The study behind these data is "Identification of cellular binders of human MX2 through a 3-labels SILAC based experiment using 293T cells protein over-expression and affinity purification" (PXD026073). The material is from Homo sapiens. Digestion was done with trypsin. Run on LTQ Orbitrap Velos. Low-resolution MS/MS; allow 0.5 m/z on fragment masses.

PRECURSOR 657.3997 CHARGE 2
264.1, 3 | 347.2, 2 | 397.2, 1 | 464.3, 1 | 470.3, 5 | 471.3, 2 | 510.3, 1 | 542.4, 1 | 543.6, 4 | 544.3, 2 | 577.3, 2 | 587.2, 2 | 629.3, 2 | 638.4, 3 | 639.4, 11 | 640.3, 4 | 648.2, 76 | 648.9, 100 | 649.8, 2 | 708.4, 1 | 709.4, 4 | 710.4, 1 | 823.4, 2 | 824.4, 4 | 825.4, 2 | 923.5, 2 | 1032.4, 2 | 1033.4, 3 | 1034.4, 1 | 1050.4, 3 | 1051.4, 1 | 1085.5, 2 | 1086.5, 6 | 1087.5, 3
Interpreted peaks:
- 264.1: y(2) +LK(+4.03)
- 709.4: y(6)
- 824.4: y(7) +D
- 923.5: y(8) +V
- 1086.5: y(9) +Y
- 543.6: y(9)^2
- 1050.4: b(9)
- 587.2: b(5)-18
- 1033.4: b(9)-17
- 648.2: precursor-18^2
- 710.4: y(6) isotope
- 825.4: y(7) isotope
- 1034.4: b(9)-17 isotope
- 1051.4: b(9) isotope
- 1087.5: y(9) isotope
Top hit: QVYVDK(+4.03)LAELK(+4.03) (confidence 99%)
PTMs: a SILAC label on K6 and a SILAC label on K11; Theoretical neutral mass: 1312.7842 Da; Error: +0.5 ppm; Explained intensity: 45%; Cleavages seen: 5 of 10; Source protein: Heat shock 70 kDa protein 4 (HSPA4, P34932); Taxon: Homo sapiens; Order not shown by the fragments: Q1-V2, K6-E9, L10-K11